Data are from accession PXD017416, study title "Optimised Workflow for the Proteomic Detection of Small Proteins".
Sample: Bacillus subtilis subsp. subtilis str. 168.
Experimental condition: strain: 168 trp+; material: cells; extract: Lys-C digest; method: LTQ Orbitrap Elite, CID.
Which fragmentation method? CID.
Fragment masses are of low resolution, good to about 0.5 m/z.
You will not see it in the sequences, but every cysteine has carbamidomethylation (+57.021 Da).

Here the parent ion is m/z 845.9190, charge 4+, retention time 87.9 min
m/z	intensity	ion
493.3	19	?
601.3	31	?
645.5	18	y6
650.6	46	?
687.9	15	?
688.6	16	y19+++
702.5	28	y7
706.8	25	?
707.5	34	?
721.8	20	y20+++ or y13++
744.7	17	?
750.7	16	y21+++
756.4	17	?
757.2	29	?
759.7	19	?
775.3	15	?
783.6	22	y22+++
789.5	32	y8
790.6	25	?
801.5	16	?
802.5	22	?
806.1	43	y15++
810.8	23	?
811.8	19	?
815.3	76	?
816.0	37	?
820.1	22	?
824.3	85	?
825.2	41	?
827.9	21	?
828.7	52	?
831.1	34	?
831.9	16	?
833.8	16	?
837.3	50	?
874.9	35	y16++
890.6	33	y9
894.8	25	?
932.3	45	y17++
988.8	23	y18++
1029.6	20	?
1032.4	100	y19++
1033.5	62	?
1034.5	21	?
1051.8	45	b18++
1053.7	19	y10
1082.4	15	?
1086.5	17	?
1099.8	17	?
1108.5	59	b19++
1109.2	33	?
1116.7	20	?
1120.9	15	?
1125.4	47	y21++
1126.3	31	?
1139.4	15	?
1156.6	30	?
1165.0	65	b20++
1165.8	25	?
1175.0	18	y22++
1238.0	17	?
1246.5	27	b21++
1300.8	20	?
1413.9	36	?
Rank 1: (carb)-RYSPENQDVSVSLDHPAYIIYTSGSTGRPK
Confidence: 55%
Measured neutral mass: 3379.647 Da